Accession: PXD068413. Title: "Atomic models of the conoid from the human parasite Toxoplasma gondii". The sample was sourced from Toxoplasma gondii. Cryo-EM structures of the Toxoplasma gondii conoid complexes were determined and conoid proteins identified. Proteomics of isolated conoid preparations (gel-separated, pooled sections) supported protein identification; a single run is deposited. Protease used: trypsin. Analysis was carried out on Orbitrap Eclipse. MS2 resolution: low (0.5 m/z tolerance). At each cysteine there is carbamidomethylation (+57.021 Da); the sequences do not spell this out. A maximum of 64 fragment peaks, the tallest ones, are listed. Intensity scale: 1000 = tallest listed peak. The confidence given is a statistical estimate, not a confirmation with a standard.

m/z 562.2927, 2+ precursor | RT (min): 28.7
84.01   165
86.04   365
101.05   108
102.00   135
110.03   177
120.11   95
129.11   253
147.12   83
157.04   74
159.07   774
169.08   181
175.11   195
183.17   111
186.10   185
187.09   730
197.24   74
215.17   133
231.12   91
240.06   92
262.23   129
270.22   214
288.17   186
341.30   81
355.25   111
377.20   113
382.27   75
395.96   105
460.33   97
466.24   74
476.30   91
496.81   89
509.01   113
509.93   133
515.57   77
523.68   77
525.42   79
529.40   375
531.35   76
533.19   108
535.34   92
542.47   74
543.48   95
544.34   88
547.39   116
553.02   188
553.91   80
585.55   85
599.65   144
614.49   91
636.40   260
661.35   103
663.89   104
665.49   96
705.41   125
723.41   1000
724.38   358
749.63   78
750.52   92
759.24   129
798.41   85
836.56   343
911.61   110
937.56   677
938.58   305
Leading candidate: SVTISCVTTR
Conf.: 99%
Other candidates: none
Mods: only the fixed ones; Elemental formula: C45H82N14O17S; Share of listed intensity explained: 54%; Backbone bonds with an ion: 7 of 9; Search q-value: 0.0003; From protein: CCR4-Not complex component, Not1 protein (TGME49_291140, S8F3L0); Organism: Toxoplasma gondii
Peak assignments:
175.11 y(1)
377.20 y(3)
476.30 y(4)
636.40 y(5)
723.41 y(6)
836.56 y(7)
937.56 y(8)
187.09 b(2)
288.17 b(3)
157.04 y(1)-H2O
705.41 y(6)-H2O
169.08 b(2)-H2O
270.22 b(3)-H2O
159.07 a(2)
460.33 a(5) or y(8)-H2O²⁺
86.04 immonium L/I
724.38 y(6)+i
938.58 y(8)+i